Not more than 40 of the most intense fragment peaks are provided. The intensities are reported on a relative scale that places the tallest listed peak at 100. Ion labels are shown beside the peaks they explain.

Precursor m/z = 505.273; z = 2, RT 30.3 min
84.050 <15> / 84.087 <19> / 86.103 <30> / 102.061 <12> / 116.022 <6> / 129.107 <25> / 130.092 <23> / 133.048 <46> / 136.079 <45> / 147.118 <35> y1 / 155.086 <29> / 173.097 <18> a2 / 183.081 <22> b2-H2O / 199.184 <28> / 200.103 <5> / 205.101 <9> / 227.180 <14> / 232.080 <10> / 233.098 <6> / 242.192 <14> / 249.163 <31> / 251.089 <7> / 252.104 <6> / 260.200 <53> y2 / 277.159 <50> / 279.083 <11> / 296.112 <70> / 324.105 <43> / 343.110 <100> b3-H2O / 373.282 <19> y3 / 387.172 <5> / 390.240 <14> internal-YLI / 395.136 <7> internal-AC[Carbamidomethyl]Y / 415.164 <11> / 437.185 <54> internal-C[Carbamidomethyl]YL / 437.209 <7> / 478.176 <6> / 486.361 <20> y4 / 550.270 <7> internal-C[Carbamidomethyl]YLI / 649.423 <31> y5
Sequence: EAC[Carbamidomethyl]YLILK
Confidence: 0.99
Intensity explained: 40%
Neutral mass: 1008.531 Da
Stretches of unproven order: E1-C3

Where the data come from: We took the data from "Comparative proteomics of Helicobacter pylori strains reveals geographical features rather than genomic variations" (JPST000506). Recorded for this sample: organism: Helicobacter pylori. Digestion of the proteins employed trypsin.